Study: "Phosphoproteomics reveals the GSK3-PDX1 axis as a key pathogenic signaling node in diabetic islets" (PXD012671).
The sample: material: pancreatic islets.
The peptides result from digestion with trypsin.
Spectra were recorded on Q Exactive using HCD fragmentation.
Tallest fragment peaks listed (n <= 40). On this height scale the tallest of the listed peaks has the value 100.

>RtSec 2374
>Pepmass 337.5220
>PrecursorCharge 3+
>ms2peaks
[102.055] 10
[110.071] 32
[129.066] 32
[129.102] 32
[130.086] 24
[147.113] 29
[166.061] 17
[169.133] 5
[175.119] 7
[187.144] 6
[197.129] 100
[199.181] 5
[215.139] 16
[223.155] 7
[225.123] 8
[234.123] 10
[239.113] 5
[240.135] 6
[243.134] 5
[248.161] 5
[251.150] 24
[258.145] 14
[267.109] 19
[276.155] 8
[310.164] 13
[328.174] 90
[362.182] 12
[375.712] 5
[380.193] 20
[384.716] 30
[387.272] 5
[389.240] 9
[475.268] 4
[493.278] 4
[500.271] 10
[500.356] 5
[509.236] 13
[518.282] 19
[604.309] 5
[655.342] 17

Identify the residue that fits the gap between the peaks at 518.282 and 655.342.
The difference is 137.060, which corresponds to histidine (H), residue mass 137.059.

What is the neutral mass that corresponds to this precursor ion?
1009.544 Da. Working: subtract the proton mass 1.00728 from the m/z, then multiply by 3.

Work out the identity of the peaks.
mz,ion
147.113,y1 +K
276.155,y2 +E
389.240,y3 +L
518.282,y4 +E
655.342,y5 +H
328.174,y5++
384.716,y6++ +I
243.134,b2 +EI
493.278,b4 +IH
129.102,y1-H2O
130.086,y1-NH3
258.145,y2-H2O
500.271,y4-H2O
375.712,y6-H2O++
225.123,b2-H2O
475.268,b4-H2O
604.309,b5-H2O
102.055,a1
215.139,a2
223.155,int. IH-CO
239.113,int. HE-CO
251.150,int. IH
267.109,int. HE
362.182,int. IHE-H2O
380.193,int. IHE
509.236,int. HELE
110.071,immonium H

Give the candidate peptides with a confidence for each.
EIIHELEK (99%)

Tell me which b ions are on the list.
b2 and b4.

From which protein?
BAR/IMD domain-containing adapter protein 2-like 1 (BAIAP2L1, Q9UHR4, Homo sapiens), residues 99 to 106.